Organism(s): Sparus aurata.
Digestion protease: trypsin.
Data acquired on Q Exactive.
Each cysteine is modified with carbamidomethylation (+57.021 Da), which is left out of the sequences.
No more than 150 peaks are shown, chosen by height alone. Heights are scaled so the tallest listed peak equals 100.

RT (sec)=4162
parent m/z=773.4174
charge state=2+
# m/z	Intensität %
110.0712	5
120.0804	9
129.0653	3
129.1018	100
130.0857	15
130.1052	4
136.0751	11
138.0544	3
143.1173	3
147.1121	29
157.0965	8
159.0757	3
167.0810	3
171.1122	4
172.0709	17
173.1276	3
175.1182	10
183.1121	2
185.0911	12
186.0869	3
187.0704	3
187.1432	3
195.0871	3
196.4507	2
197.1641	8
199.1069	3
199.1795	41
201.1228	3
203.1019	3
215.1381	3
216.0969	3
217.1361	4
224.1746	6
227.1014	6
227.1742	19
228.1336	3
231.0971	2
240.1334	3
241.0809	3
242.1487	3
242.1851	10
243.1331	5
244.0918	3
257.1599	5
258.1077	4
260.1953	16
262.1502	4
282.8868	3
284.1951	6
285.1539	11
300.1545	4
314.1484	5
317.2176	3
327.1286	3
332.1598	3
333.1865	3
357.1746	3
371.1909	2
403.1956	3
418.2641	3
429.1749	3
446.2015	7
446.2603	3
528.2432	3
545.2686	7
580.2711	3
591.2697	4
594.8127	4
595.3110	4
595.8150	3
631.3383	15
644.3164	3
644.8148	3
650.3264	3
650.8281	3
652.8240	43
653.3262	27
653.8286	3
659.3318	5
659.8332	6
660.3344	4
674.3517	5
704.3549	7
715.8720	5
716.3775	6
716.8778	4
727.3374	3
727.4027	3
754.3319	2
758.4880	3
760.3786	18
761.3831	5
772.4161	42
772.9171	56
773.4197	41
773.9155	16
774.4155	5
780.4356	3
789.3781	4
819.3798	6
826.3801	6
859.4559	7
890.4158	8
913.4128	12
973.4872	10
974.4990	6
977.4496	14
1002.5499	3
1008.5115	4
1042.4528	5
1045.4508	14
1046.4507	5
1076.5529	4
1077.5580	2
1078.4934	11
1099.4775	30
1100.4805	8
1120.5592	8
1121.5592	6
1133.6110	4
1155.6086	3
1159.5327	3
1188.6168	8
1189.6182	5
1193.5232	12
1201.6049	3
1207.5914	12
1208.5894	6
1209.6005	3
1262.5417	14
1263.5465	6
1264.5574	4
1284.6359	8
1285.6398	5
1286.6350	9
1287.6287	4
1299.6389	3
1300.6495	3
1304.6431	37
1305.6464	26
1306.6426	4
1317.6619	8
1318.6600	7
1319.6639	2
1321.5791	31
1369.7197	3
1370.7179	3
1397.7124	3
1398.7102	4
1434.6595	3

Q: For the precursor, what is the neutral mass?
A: It is 1544.820 Da, since (m/z − 1.00728) × 2 gives that value.

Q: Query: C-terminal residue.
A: K, lysine.

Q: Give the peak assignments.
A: 147.11 = y1; 260.20 = y2; 446.26 = y4; 631.34 = y6; 760.38 = y7; 859.46 = y8; 973.49 = y9; 1120.56 = y10; 1207.59 = y11; 1304.64 = y12; 652.82 = y12²⁺; 242.19 = b2; 1286.64 = b12; 129.10 = y1-H2O; 130.09 = y1-NH3; 644.32 = y12-NH3²⁺; 224.17 = b2-H2O; 300.15 = int(ADI); 314.15 = int(PSF-H2O); 332.16 = int(PSF); 446.20 = int(PSFN); 545.27 = int(PSFNV); 120.08 = imm(F); 130.11 = y1-H2O isotope; 644.81 = y12-NH3²⁺ isotope; 653.33 = y12²⁺ isotope; 653.83 = y12²⁺ 2nd isotope; 761.38 = y7 isotope; 974.50 = y9 isotope; 1121.56 = y10 isotope; 1208.59 = y11 isotope; 1209.60 = y11 2nd isotope; 1287.63 = b12 isotope; 1305.65 = y12 isotope; 1306.64 = y12 2nd isotope

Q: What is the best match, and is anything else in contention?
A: KIPSFNVEGQADIK - almost certain
Likely co-fragmented peptide: ILGADTSADLEETGR (2+, m/z 774.38): 175.12 = y1; 227.17 = b2; 284.20 = b3; 333.19 = y3; 591.27 = y5; 704.35 = y6; 819.38 = y7; 890.42 = y8; 977.45 = y9; 1078.49 = y10; 1193.52 = y11; 1264.56 = y12; 1321.58 = y13; 1434.66 = y14